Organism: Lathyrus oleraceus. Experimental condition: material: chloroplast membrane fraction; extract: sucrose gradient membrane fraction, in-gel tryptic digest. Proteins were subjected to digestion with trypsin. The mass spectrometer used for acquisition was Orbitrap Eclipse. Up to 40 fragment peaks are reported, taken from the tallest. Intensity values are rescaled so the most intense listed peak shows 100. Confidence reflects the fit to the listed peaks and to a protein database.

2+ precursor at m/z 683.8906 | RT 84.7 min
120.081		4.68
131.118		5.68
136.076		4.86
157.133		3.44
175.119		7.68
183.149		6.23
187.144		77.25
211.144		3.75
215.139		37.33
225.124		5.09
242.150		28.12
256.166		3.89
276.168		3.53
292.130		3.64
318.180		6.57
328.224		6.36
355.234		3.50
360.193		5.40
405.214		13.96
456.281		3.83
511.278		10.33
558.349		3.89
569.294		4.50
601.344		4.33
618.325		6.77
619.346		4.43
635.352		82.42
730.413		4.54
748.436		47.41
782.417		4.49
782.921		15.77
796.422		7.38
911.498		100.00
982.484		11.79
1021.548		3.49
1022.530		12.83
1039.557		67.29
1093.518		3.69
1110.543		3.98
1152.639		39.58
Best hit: TIIQYLPYVTR
Match confidence: 99%
PTMs: none; Formula: C65H103N15O17; Calculated monoisotopic mass: 1365.7656 Da; Precursor error: +0.7 ppm; Share of listed intensity explained: 87%; Bonds covered: 7 of 10; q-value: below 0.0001; Protein match: NAD(P)H-quinone oxidoreductase subunit H, chloroplastic (ndhH, A0A0F6NFX6); Protein positions: 59-69; Taxon: Pisum sativum; Measured neutral mass: 1365.767 Da; Stretches of unproven order: T1-I2, P7-V9
Annotated peaks: imm Y 136.076 | y1 175.119 | internal-LP-CO 183.149 | a2 187.144 | internal-LP 211.144 | b2 215.139 | internal-IQ 242.150 | y2 276.168 | internal-QY 292.130 | y5^2+ 318.180 | b3 328.224 | internal-IIQ 355.234 | internal-PYV 360.193 | internal-IQY 405.214 | b4 456.281 | y8-H2O^2+ 511.278 | y5-NH3 618.325 | b5 619.346 | y5 635.352 | y6 748.436 | y7 911.498 | y8-H2O 1021.548 | y8-NH3 1022.530 | y8 1039.557 | y9 1152.639